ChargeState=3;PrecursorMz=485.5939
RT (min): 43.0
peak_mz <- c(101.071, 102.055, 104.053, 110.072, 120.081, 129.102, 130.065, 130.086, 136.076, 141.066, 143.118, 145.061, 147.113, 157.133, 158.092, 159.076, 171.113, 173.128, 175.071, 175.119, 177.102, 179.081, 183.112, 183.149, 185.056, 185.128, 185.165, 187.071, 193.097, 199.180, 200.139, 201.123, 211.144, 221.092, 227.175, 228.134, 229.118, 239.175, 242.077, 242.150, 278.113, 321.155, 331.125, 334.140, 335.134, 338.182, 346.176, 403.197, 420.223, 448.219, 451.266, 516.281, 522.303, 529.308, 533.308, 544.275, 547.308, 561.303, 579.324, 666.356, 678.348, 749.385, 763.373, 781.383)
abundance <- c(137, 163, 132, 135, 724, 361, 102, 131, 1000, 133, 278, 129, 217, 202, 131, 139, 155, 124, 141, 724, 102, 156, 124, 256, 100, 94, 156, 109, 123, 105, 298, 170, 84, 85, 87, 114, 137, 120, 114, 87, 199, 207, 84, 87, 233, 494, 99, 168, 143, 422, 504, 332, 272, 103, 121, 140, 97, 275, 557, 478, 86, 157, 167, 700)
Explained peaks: [(136.076, "immonium Y"), (175.119, "y1"), (781.383, "y7"), (579.324, "y5"), (451.266, "y3"), (338.182, "y2"), (666.356, "y6"), (448.219, "b4"), (200.139, "internal-NL-CO"), (143.118, "a2"), (561.303, "b5"), (522.303, "y4"), (335.134, "internal-GYN"), (321.155, "y2-NH3"), (157.133, "internal-AI-CO"), (278.113, "internal-YN"), (201.123, "internal-LD-CO"), (763.373, "y7-H2O"), (171.113, "b2"), (420.223, "a4"), (544.275, "b5-NH3"), (229.118, "internal-LD"), (158.092, "y1-NH3"), (145.061, "internal-SG"), (193.097, "internal-GY-CO"), (533.308, "a5"), (228.134, "internal-NL"), (199.180, "internal-LL-CO"), (185.128, "internal-AI"), (227.175, "internal-LL"), (242.150, "internal-GAI"), (221.092, "internal-GY"), (331.125, "internal-DSGA")]
Ranking:
  LGYNLLDSGAIYR	confident, 99%
Modified residues: none | Formula: C66H103N17O20 | Protein match: Cytidylate kinase (cmk, B6EIX9) | Location: 29-41 | Taxon: Aliivibrio salmonicida | Order not fixed by the main ion series: L1-G2, Y3-N4

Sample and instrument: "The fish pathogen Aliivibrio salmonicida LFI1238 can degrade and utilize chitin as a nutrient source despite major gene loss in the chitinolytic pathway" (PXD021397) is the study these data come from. Sample species: Aliivibrio salmonicida LFI1238. Conditions of this sample: strain: LFI1238; medium: minimal medium with 1% beta-chitin as sole carbon source; time: mid-exponential phase. Digestion was done with trypsin. The instrument in this experiment was Q Exactive; ions were fragmented by HCD.